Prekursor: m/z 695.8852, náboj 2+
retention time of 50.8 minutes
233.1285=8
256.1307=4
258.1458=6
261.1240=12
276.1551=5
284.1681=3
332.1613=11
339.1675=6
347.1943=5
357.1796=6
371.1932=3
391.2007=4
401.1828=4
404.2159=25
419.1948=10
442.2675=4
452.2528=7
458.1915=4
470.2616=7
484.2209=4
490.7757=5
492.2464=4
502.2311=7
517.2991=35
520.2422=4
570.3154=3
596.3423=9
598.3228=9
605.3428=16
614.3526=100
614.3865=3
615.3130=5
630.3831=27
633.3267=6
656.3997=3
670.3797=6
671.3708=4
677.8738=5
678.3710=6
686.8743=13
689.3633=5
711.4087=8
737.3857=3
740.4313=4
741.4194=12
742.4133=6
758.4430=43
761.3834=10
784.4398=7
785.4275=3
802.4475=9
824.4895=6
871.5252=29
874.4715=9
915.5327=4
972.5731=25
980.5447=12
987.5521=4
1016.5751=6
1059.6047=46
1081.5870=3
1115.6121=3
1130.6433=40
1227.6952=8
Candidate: YPASTIQILGAEK (99%)
Chemical formula: C63H103N15O20; Theoretical neutral mass: 1389.7504 Da; Error: +3.9 ppm; Share of listed intensity explained: 80%; Residues the ladder does not order: E12-K13
Fragment annotation: [(233.1285, "a2"), (256.1307, "internal PAS"), (258.1458, "y2-18"), (261.1240, "b2"), (276.1551, "y2"), (332.1613, "b3"), (347.1943, "y3"), (357.1796, "internal PAST"), (371.1932, "internal LGAE"), (391.2007, "a4"), (401.1828, "b4-18"), (404.2159, "y4"), (419.1948, "b4"), (470.2616, "internal PASTI"), (492.2464, "a5"), (502.2311, "b5-18"), (517.2991, "y5"), (520.2422, "b5"), (598.3228, "internal PASTIQ"), (605.3428, "y12-18^2"), (614.3526, "y12^2"), (615.3130, "b6-18"), (630.3831, "y6"), (633.3267, "b6"), (686.8743, "p-18^2"), (740.4313, "y7-18"), (741.4194, "y7-17"), (758.4430, "y7"), (761.3834, "b7"), (871.5252, "y8"), (874.4715, "b8"), (972.5731, "y9"), (987.5521, "b9"), (1059.6047, "y10"), (1115.6121, "b11"), (1130.6433, "y11"), (1227.6952, "y12")]

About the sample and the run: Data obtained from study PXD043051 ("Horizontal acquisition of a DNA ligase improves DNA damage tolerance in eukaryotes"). Taxon: Adineta vaga. Conditions of this sample: material: whole animal soluble protein extract. Digest: trypsin. Data were collected on timsTOF Pro.